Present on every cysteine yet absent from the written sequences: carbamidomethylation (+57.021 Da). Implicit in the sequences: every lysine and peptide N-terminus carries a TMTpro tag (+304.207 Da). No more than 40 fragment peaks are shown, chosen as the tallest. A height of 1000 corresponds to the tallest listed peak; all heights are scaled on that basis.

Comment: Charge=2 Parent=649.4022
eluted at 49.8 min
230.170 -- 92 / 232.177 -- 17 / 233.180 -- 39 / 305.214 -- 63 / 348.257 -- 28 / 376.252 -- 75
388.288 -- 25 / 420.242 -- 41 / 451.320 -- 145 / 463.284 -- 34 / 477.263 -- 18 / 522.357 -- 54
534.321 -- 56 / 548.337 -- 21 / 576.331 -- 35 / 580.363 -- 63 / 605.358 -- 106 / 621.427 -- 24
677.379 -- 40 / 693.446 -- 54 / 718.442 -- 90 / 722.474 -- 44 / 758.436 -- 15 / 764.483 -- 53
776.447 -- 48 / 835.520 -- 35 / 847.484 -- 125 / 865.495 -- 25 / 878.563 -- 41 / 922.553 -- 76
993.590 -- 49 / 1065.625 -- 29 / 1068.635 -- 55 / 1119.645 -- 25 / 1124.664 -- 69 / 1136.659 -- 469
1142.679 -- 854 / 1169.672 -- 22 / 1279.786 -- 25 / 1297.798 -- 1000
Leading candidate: ASAALEK (confidence 99%)
Chemical formula: C45[13C]14H102N10[15N]4O17
Mass error: +0.0 ppm
Matched intensity: 48%
Backbone bonds with an ion: 6 of 6
Neutral mass: 1296.790 Da
Residues the ladder does not order: none
Peak assignments: 305.21 [whole tag] | 348.26 [a1] | 376.25 [b1] | 451.32 [y1] | 463.28 [b2] | 534.32 [b3] | 580.36 [y2] | 605.36 [b4] | 693.45 [y3] | 718.44 [b5] | 764.48 [y4] | 835.52 [y5] | 847.48 [b6] | 922.55 [y6] | 1297.80 [p]

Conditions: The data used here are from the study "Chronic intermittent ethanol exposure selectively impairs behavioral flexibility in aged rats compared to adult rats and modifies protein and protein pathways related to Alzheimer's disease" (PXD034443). Sample from Rattus norvegicus. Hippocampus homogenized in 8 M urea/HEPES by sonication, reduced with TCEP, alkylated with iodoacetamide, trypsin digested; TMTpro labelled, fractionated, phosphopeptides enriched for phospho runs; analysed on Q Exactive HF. Sample details: material: hippocampus; time: young adult (8 weeks old at start); tmt mix: ethanol gavage and water gavage rats; fraction: 4. Digestion protease: trypsin. These spectra were measured on Q Exactive HF.